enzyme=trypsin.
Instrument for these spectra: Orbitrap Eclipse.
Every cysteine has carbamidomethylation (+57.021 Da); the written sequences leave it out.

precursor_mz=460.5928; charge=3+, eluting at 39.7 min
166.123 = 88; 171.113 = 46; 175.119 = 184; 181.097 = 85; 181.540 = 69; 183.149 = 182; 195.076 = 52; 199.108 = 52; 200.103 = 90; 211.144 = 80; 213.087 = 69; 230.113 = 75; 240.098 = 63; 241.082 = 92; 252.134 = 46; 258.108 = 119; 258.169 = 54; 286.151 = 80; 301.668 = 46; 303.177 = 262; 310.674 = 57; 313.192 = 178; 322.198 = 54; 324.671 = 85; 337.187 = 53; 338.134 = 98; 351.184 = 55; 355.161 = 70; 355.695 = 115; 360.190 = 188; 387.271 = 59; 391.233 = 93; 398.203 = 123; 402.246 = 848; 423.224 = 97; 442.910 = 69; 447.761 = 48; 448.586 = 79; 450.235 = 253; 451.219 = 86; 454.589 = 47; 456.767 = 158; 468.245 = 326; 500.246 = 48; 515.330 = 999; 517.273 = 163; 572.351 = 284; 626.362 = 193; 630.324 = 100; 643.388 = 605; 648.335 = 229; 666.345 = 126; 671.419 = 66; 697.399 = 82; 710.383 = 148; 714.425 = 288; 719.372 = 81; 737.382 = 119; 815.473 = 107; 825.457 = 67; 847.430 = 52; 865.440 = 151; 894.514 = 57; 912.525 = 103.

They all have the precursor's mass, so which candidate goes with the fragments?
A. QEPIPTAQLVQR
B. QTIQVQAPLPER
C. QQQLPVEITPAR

A (QEPIPTAQLVQR). The b and y ion matches total 18 for A, 3 for B and 2 for C.

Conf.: 99%
Peak labels:
171.11	PT-CO internal
175.12	y1
181.10	PT-H2O internal
183.15	PI-CO internal
199.11	PT internal
200.10	AQ internal
211.14	PI internal
230.11	a2
240.10	b2-H2O
241.08	b2-NH3
258.11	b2
258.17	y4(2+)
286.15	y2-NH3
303.18	y2
322.20	y5(2+)
338.13	b3-NH3
355.16	b3
398.20	PTAQ internal
402.25	y3
447.76	y8-H2O(2+)
450.24	b4-H2O
451.22	b4-NH3
454.59	p-H2O(3+)
456.77	y8(2+)
468.25	b4
515.33	y4
626.36	y11(2+)
643.39	y5
648.34	b6-H2O
666.35	b6
697.40	y6-NH3
714.43	y6
719.37	b7-H2O
737.38	b7
815.47	y7
847.43	b8-H2O
865.44	b8
894.51	y8-H2O
912.53	y8